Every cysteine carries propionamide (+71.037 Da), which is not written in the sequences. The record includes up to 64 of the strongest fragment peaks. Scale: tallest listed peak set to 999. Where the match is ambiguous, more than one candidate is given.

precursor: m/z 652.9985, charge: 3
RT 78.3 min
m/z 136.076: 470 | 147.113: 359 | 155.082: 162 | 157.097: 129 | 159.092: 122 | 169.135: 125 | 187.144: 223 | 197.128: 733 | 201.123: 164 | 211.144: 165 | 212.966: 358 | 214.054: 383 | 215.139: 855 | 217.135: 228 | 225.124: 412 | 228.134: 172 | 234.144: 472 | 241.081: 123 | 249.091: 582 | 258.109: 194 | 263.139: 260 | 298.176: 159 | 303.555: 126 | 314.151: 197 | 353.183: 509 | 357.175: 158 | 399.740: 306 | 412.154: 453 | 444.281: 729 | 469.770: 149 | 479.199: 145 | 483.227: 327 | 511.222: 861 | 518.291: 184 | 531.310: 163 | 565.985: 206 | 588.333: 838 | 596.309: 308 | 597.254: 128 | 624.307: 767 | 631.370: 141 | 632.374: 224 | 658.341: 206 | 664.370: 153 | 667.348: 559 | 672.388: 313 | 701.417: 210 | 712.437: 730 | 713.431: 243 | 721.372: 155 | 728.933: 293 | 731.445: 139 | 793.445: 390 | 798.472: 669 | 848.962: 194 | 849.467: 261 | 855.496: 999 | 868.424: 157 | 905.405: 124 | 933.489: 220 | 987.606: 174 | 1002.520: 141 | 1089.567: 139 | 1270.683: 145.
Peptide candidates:
- TM(ox)YVIPFSM(ox)GPLGSPLSK - 0.99
Formula: C89H141N19O26S2; Theoretical neutral mass: 1955.9737 Da; Bonds covered: 14 of 17; Protein match: Phosphoenolpyruvate carboxykinase, cytosolic [GTP] (PCK1, Q8HYZ4); Protein positions: 138-155
Fragment matches: y9 at 855.496, b4 at 511.222, y6 at 588.333, b5 at 624.307, y4 at 444.281, y8 at 798.472, b2 at 249.091, y13^2 at 667.348, y2 at 234.144, Imm-Y at 136.076, b3 at 412.154, y1 at 147.113, a4 at 483.227, a5 at 596.309, y8^2 at 399.740, int. YV at 263.139, y7 at 701.417, y13-18^2 at 658.341, int. IP at 211.144, int. LS at 201.123, y5 at 531.310, int. GP at 155.082, int. SPL at 298.176, b7 at 868.424, int. PFSM(ox) at 479.199, y10 at 1002.520, y11 at 1089.567

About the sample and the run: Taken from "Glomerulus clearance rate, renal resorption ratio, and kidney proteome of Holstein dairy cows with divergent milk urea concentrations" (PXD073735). The sample analysed here came from Bos taurus. The sample: strain: German Holstein; material: kidney cortex and medulla; medium: total mixed ration, 15% crude protein. The peptides come from proteins digested with trypsin. Instrument of acquisition: Q Exactive HF.